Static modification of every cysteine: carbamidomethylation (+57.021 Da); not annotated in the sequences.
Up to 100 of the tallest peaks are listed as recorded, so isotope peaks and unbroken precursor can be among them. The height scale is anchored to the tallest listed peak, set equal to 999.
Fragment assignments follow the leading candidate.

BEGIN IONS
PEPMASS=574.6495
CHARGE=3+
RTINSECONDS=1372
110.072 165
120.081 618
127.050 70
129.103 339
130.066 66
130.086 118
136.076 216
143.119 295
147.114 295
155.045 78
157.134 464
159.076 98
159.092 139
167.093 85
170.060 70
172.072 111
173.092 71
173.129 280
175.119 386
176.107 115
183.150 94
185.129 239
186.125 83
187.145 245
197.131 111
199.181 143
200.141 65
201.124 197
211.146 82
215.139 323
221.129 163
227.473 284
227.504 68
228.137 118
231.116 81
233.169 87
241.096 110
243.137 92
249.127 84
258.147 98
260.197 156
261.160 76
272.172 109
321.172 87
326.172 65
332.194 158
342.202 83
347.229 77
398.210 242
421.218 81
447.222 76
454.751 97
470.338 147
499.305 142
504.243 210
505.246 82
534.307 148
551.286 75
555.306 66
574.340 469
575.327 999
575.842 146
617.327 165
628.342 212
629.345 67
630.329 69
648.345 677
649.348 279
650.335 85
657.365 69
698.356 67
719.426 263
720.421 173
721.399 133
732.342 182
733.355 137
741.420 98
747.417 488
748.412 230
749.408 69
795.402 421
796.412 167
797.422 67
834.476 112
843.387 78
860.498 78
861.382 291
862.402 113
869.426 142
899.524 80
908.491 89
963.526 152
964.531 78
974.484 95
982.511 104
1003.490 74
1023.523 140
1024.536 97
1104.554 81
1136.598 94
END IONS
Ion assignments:
175.119 y1
321.172 y5(2+)
698.356 y6
795.402 y7
398.210 y7(2+)
908.491 y8
454.751 y8(2+)
1023.523 y9
1136.598 y10
172.072 b2
155.045 b2-NH3
241.096 b3-H2O
110.072 immonium H
796.412 y7 13C
797.422 y7 13C2
Proposed peptides:
1. GNSLTLIDLPGHESLR | 90%
Theoretical neutral mass: 1720.9108 Da
Precursor mass error: +9.2 ppm
Explained intensity: 14%
Cleavages seen: 8 of 15
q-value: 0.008
Protein: Signal recognition particle receptor subunit beta (SRPRB, Q9Y5M8)
Location: 110-125
Species: Homo sapiens
Order not fixed by the main ion series: G1-N2, S3-L6, H12-L15

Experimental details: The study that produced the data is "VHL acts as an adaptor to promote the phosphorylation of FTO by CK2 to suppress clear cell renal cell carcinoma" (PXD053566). Organism of origin: Homo sapiens. The peptides come from proteins digested with trypsin. Acquisition details: instrument Q Exactive HF, fragmentation HCD.